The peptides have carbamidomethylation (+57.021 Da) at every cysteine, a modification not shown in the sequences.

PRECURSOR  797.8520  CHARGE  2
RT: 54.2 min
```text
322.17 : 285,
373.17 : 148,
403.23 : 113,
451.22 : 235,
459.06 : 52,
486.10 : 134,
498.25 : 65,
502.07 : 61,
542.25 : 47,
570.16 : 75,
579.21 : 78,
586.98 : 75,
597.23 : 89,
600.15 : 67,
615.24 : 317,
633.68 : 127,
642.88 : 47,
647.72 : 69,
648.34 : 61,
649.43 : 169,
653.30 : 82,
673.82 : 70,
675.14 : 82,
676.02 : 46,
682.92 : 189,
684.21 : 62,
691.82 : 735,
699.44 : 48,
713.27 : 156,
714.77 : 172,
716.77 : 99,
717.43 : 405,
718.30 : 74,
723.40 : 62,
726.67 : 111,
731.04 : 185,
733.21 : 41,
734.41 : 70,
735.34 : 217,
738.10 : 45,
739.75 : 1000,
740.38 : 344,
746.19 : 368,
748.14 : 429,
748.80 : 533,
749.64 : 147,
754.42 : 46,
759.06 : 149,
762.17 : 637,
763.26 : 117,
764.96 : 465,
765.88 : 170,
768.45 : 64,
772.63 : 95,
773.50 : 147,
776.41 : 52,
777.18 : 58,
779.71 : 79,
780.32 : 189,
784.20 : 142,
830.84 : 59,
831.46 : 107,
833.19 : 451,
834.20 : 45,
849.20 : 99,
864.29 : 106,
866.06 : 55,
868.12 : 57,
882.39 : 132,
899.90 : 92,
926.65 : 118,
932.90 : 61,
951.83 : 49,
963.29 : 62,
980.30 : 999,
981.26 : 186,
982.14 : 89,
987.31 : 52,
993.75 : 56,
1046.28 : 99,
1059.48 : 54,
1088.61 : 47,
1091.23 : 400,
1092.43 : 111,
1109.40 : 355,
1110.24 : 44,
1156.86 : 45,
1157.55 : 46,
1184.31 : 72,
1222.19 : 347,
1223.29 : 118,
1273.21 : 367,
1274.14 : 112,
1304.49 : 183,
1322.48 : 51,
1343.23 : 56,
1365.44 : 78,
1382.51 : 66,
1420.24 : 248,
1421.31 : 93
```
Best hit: VICLEFSS(ph)QEFR (0.95)
Modified residues: phosphorylation on S8; Theoretical neutral mass: 1593.6898 Da; Mass error: -0.2 ppm; Explained intensity: 47%; Cleavages seen: 9 of 11; Taxon: Mus musculus; Order not fixed by the main ion series: V1-I2, F11-R12
Identified fragments:
322.17: y2
373.17: b3
451.22: y3
486.10: b4
579.21: y4
597.23: b5-H2O
615.24: b5
642.88: y10-H3PO4++
648.34: y5-H3PO4
691.82: y10++
699.44: y11-H3PO4++
735.34: y6-H3PO4
746.19: y5
748.80: precursor-H3PO4++
762.17: b6
763.26: b6 isotope
831.46: b7-H2O
833.19: y6
834.20: y6 isotope
849.20: b7
882.39: y7-H3PO4
963.29: y7-NH3
980.30: y7
981.26: y7 isotope
1046.28: b9-H3PO4
1109.40: y8
1110.24: y8 isotope
1222.19: y9
1223.29: y9 isotope
1273.21: b10
1274.14: b10 isotope
1322.48: b11-H3PO4
1365.44: y10-NH3
1382.51: y10

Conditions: The sample is from Mus musculus. Protease: trypsin. The fragmentation method was CID, and the measurements were made on LTQ Orbitrap. Fragments were measured at unit resolution, so match them within 0.5 m/z.